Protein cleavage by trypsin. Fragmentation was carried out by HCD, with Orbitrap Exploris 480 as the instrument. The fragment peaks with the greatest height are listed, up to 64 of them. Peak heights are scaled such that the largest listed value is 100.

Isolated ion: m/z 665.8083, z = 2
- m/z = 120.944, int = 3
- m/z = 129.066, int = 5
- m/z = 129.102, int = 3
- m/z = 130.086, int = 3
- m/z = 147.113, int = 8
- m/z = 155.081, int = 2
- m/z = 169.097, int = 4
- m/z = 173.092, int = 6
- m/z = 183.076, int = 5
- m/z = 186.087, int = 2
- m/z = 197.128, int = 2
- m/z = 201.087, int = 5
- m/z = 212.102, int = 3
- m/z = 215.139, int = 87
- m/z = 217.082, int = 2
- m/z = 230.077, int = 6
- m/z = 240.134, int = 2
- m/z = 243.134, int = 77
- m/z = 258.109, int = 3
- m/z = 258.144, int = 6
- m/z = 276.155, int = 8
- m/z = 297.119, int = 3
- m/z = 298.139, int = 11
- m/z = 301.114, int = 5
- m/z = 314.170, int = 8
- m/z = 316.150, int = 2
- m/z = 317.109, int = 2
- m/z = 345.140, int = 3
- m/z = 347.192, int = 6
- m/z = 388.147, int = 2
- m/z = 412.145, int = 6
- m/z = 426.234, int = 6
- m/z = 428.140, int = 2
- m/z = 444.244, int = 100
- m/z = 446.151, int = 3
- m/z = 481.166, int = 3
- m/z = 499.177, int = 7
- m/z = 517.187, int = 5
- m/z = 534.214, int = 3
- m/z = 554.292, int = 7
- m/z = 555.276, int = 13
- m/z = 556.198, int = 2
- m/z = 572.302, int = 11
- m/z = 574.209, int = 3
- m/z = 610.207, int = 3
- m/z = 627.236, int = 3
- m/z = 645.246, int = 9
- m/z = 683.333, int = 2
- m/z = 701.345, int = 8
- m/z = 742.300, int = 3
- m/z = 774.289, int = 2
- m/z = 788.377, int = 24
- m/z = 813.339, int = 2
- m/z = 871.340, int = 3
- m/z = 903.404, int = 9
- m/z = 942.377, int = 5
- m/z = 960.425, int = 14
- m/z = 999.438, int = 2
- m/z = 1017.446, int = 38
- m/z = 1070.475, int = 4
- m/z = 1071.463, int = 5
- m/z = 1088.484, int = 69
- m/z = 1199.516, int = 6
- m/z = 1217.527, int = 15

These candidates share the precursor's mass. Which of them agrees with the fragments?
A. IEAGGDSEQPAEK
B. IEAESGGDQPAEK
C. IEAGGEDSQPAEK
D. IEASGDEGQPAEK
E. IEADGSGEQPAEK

A, that is, IEAGGDSEQPAEK. Matching the b and y ions to the spectrum gives 14 for A, 10 for B, 12 for C, 10 for D and 11 for E.

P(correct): 0.99
Fragment assignments: 147.113 = y1, 276.155 = y2, 347.192 = y3, 444.244 = y4, 572.302 = y5, 701.345 = y6, 788.377 = y7, 903.404 = y8, 960.425 = y9, 1017.446 = y10, 1088.484 = y11, 1217.527 = y12, 243.134 = b2, 314.170 = b3, 129.102 = y1-H2O, 130.086 = y1-NH3, 258.144 = y2-H2O, 426.234 = y4-H2O, 554.292 = y5-H2O, 555.276 = y5-NH3, 683.333 = y6-H2O, 999.438 = y10-H2O, 1070.475 = y11-H2O, 1071.463 = y11-NH3, 1199.516 = y12-H2O, 215.139 = a2, 129.066 = internal AG, 169.097 = internal PA, 173.092 = internal EA-CO, 183.076 = internal EA-H2O, 186.087 = internal AGG, 201.087 = internal EA, 217.082 = internal SE, 230.077 = internal GGD, 258.109 = internal EQ, 298.139 = internal PAE, 301.114 = internal AGGD, 317.109 = internal GGDS, 345.140 = internal SEQ